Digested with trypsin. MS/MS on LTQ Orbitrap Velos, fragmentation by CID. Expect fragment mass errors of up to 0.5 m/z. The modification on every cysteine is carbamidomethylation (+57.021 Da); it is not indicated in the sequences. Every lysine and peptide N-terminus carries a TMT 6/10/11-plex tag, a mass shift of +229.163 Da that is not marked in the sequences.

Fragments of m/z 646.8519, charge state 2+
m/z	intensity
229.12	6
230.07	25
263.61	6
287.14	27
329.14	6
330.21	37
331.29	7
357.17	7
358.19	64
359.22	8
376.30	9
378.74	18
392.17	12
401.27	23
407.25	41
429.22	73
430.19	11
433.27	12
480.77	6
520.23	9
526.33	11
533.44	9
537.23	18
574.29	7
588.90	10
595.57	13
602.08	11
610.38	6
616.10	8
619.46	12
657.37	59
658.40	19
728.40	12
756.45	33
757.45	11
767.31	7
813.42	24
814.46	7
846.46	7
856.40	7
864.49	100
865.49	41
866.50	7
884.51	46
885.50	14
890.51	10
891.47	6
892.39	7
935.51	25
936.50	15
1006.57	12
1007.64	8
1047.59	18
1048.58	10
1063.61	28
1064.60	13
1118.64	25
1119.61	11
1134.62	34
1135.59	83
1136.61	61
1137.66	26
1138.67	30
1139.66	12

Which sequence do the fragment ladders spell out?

The neutral mass of the precursor (m/z 646.8519, 2+) is 1291.689 Da.

y-ion series, C-terminus onward, starting at 19.018 (water plus a proton):
y ion 537.23: +518.21 = an open gap
y ion 767.31: +230.08 = maybe D + D, or E + T, or M + V; order not shown
y ion 864.49: +97.18 = P
y ion 935.51: +71.02 = A
y ion 1006.57: +71.06 = A
From the end of the y ladder to the whole peptide (MH+): 286.13 = G with the terminal +229.16

From a start of one proton (1.007), the b ions read from the N-terminal end:
b1 287.14: +286.13 = G with the terminal +229.16
b2 358.19: +71.05 = A
b3 429.22: +71.03 = A
b4 526.33: +97.11 = P
b5 657.37: +131.04 = M
b6 756.45: +99.08 = V
b7 813.42: +56.97 = G
b8 884.51: +71.09 = A
b9 1047.59: +163.08 = Y
b10 1118.64: +71.05 = A
What remains between the final b ion and the whole peptide (MH+, less water)? 156.05 = R

Matched peptide: GAAPMVGAYAR. Calculated mass: 1291.691 Da.

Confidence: almost certain, 99%
Peak labels: 864.49 y8, 429.22 b3, 358.19 b2, 657.37 b5, 884.51 b8, 865.49 y8 isotope, 330.21 a2, 756.45 b6, 287.14 b1, 935.51 y9, 1118.64 b10, 813.42 b7, 401.27 a3, 658.40 b5 isotope, 537.23 y5, 1047.59 b9, 936.50 y9 isotope, 885.50 b8 isotope, 728.40 a6, 1006.57 y10, 392.17 y3-NH3, 526.33 b4, 1119.61 b10 isotope, 430.19 b3 isotope, 757.45 b6 isotope, 1048.58 b9 isotope, 520.23 y5-NH3, 359.22 b2 isotope, 1007.64 y10 isotope, 846.46 y8-H2O, 767.31 y7, 814.46 b7 isotope, 229.12 y2-NH3